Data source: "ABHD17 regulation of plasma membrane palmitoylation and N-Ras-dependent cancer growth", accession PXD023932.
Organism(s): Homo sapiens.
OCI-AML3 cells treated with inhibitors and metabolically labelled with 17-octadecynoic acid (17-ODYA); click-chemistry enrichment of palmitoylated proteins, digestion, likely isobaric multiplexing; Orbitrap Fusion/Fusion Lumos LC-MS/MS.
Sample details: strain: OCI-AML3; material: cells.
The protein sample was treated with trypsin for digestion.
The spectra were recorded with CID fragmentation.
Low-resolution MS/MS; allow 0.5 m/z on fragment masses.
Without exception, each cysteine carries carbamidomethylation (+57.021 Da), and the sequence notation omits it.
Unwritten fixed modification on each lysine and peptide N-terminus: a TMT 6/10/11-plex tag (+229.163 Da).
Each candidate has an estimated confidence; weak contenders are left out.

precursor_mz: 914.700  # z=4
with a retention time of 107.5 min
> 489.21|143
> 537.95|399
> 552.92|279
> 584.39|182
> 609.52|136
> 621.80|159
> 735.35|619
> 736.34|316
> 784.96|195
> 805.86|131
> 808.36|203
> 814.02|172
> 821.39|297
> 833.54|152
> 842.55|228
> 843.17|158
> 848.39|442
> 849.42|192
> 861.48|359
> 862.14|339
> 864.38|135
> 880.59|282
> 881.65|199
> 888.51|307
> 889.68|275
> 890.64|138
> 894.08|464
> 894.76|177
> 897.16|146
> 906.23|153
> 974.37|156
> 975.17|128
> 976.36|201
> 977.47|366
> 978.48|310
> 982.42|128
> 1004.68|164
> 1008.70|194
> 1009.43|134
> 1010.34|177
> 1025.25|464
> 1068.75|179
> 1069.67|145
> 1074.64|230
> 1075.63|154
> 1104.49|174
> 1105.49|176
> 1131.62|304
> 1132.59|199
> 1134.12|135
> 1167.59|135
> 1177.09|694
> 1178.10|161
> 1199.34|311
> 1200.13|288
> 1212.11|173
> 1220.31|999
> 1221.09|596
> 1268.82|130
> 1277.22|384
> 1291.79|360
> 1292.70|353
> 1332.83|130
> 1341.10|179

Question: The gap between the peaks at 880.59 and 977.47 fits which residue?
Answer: It works out to 96.88, which fits proline (P) (residue mass 97.05).

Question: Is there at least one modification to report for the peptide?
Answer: None.

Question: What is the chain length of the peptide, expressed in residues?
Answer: It has 30 residues.

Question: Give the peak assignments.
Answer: 584.39 y5; 880.59 y8; 977.47 y9; 1074.64 y10; 537.95 y10²⁺; 1131.62 y11; 821.39 y15²⁺; 1068.75 y19²⁺; 784.96 y21³⁺; 1220.31 y22²⁺; 814.02 y22³⁺; 1341.10 y24²⁺; 735.35 b4; 848.39 b5; 1104.49 b7; 1008.70 b15²⁺; 1199.34 b18²⁺; 1291.79 b20²⁺; 861.48 b20³⁺; 894.08 b21³⁺ or y24³⁺; 736.34 b4+i; 849.42 b5+i; 881.65 y8+i; 1075.63 y10+i; 1132.59 y11+i

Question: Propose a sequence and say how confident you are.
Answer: DFQDIQQLSSEENDHPFHQGPPPAQPLAQR
Chance of being right: 99%
Also possible: none close

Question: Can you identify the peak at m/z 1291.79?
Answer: m/z 1291.79 corresponds to b20²⁺, i.e. the first 20 residues (DFQDIQQLSSEENDHPFHQG), charge 2+.

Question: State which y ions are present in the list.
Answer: y5, y8, y9, y10, y11, y15, y19, y21, y22 and y24.

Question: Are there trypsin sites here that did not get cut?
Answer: No.